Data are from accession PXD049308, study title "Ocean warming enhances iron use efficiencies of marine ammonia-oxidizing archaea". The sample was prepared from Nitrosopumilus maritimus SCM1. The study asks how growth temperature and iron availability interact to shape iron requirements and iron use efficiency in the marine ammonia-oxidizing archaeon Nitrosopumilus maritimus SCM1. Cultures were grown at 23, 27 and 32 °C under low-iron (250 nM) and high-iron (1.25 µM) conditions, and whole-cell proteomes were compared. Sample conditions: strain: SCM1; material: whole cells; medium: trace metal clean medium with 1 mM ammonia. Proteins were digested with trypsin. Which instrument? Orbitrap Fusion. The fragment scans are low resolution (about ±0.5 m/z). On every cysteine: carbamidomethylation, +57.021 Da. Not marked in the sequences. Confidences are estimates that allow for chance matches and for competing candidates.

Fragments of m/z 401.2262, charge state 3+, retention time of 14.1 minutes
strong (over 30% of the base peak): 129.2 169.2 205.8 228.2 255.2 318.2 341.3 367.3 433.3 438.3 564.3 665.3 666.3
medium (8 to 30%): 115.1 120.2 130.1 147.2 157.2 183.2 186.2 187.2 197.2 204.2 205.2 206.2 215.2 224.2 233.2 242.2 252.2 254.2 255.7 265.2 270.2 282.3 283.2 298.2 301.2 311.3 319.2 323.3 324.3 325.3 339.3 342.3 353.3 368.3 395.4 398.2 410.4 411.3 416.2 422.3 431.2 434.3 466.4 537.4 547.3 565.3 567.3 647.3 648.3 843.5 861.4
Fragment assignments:
129.2 y1-H2O
665.3 y6
433.3 y4
564.3 y5
318.2 y3
438.3 b4
228.2 b2
341.3 b3
666.3 y6 isotope
416.2 y4-NH3
204.2 y2
565.3 y5 isotope
301.2 y3-NH3
395.4 precursor-H2O(3+)
323.3 b3-H2O
410.4 a4
434.3 y4 isotope
147.2 y1
648.3 y6-NH3
187.2 y2-NH3
537.4 b5
861.4 y8
547.3 y5-NH3
431.2 y8(2+)
Candidate peptides: {"VKIPVTMDNGK": "99%"}
PTMs: none
Formula: C52H92N14O16S
Error: +2.6 ppm
Cleavages seen: 9 of 10
Observed mass: 1200.657 Da
Order not shown by the fragments: V1-K2